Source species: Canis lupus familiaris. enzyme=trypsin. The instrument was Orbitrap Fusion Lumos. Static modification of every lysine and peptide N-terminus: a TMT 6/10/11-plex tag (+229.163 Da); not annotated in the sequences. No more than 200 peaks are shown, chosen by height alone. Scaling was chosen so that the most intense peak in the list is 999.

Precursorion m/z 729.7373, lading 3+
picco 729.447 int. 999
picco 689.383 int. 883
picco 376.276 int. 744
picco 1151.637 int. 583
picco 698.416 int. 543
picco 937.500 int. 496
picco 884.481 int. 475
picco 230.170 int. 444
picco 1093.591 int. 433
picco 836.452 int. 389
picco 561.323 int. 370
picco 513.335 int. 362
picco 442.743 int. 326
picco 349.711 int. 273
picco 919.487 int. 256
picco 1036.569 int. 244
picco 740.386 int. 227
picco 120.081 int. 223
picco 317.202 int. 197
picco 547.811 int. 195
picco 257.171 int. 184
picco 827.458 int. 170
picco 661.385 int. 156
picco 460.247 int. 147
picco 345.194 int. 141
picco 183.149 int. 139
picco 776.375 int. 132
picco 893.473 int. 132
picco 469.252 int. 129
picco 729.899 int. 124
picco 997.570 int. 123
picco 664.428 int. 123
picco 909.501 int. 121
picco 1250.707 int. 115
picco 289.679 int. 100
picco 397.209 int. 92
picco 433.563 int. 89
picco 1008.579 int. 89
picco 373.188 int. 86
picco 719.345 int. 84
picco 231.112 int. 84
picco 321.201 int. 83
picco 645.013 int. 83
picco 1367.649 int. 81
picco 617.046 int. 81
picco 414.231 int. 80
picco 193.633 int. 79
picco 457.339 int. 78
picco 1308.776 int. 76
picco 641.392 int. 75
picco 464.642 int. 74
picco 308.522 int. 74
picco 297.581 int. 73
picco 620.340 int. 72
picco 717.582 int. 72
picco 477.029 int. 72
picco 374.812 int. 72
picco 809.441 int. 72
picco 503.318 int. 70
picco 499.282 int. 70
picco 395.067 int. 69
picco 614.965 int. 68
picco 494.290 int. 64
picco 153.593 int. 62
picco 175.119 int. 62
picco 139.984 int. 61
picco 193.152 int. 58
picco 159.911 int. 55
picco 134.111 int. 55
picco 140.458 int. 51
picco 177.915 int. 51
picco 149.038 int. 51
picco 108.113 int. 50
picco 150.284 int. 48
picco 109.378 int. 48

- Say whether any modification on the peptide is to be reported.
  Nope.

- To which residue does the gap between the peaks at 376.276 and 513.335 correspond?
  That is a gap of 137.059, so it matches histidine (H) (residue mass 137.059).

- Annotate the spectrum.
  120.081: Imm-F, 230.170: intact tag, 257.171: y2++, 317.202: b1, 321.201: y4++, 349.711: y5++, 373.188: int PFQ, 376.276: y1, 397.209: int PLGE, 414.231: y6++, 442.743: y7++, 499.282: y8++, 513.335: y2, 547.811: y9++, 561.323: b3, 641.392: y4, 661.385: a4, 689.383: b4, 698.416: y5, 809.441: y6-H2O, 827.458: y6, 836.452: b5, 884.481: y7, 909.501: a6, 919.487: b6-H2O, 937.500: b6, 997.570: y8, 1008.579: a7, 1036.569: b7, 1093.591: b8, 1151.637: y10, 1250.707: y11

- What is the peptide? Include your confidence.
  1) SPFQFTVGPLGEGGAHK (99%)

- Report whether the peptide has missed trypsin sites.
  The peptide contains none.